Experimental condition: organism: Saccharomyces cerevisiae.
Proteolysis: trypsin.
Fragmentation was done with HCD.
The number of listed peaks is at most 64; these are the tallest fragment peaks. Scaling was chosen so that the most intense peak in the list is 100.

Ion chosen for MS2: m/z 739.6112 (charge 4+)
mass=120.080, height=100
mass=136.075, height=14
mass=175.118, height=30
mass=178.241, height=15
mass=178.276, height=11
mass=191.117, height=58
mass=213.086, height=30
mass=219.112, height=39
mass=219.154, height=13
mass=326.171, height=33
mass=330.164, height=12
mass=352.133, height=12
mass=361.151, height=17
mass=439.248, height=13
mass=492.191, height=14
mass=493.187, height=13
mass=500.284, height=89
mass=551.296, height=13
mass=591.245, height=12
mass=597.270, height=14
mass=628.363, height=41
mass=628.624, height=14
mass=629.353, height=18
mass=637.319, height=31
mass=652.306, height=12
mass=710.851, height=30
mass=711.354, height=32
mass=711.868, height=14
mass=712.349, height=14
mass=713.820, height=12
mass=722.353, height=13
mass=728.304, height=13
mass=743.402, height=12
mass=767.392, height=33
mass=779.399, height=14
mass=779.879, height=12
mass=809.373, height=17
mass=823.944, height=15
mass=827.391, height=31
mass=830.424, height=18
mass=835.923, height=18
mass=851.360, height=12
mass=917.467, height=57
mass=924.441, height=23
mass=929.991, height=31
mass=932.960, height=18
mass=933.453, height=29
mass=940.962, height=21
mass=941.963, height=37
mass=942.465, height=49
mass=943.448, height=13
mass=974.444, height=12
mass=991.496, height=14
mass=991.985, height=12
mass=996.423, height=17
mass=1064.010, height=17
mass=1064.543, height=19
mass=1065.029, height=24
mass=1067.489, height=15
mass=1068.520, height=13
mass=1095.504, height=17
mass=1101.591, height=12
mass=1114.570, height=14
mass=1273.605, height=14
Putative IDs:
- FASAGYMVFVPDILFGDAISSDKPIDR + an aluminium ion in place of three protons (+23.958 Da) (site open) [0.90]
Fragment assignments: Imm-F = 120.08, Imm-Y = 136.08, y1 = 175.12, a2 = 191.12, b2 = 219.11, int PID = 326.17, int GYM = 352.13, y4 = 500.28, y10²⁺ = 551.30, b6 = 597.27, y12²⁺ = 637.32, y13²⁺ = 710.85, y13²⁺ isotope = 711.35, b7 = 728.30, y6 = 743.40, y14²⁺ = 767.39, b8-H2O = 809.37, y15²⁺ = 823.94, b8 = 827.39, y7 = 830.42, y8 = 917.47, y17-H2O²⁺ = 932.96, y17-NH3²⁺ = 933.45, y17²⁺ = 941.96, y17²⁺ isotope = 942.47, b9 = 974.44, y18²⁺ = 991.50, y19²⁺ = 1065.03, y10 = 1101.59, y20²⁺ = 1114.57